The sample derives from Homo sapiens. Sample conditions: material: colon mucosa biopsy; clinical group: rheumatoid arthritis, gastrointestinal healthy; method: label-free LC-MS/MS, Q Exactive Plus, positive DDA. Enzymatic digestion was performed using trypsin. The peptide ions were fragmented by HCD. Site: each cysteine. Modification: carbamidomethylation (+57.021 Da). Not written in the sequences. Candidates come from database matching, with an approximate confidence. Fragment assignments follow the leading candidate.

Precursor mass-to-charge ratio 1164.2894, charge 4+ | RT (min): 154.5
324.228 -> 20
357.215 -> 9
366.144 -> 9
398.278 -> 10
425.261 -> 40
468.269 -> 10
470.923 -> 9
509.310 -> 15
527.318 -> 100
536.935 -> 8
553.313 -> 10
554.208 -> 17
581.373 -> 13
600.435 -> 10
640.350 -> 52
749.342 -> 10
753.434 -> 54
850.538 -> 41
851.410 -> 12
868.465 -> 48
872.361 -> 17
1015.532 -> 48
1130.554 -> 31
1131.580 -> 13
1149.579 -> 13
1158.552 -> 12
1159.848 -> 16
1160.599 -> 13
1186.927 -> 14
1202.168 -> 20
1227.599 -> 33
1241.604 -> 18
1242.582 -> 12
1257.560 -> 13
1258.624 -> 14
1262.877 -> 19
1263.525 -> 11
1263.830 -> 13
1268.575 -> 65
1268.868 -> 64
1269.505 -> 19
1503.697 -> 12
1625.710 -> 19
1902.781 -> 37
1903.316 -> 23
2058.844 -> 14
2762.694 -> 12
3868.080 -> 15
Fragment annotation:
int PLL 324.228
int VKE 357.215
b4 398.278
y3 425.261
b5-H2O 509.310
b5 527.318
y4 553.313
int PPEDD 554.208
y5 640.350
y6 753.434
b8 850.538
y7 868.465
y8 1015.532
y9 1130.554
b20-NH3++ 1149.579
y10-NH3 1241.604
y10 1258.624
y27++ 1625.710
Proposed sequence: AVVKEPLLPPEDDTRDNVYYYDEEGGGEEDQDFDLSQLHR as its M+1 isotope, probability 50%; AVVKEPLLPPEDDTRDN[Deamidated]VYYYDEEGGGEEDQDFDLSQLHR, probability 35%
Protein: Cadherin-1 (CDH1, P12830) | Position in protein: 735-774 | Species: Homo sapiens